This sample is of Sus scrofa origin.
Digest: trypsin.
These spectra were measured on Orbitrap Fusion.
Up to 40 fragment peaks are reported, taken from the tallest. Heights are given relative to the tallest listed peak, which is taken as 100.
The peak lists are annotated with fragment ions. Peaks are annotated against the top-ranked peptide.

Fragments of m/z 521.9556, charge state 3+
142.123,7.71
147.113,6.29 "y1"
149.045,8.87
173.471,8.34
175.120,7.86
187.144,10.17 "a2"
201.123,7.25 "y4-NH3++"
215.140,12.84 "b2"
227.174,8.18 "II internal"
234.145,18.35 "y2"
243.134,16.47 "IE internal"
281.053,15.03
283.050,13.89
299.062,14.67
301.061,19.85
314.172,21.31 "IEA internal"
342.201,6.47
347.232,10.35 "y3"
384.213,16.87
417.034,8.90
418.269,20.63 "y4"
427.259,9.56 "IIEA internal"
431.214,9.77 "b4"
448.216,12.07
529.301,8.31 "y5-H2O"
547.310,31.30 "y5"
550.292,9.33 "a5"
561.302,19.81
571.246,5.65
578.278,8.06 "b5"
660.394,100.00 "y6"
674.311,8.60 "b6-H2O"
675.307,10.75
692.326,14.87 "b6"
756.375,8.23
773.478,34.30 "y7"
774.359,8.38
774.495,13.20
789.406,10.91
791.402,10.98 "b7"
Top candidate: LTTDFNVIIEALSK
Probability: 0.90
Competing matches: n/a
PTMs: none; Formula: C71H118N16O23; Monoisotopic mass: 1562.8556 Da; Precursor mass error: -6.8 ppm; Explained intensity: 63%; Backbone bonds with an ion: 11 of 13; Observed mass: 1562.845 Da; Residues the ladder does not order: L1-T2, T3-D4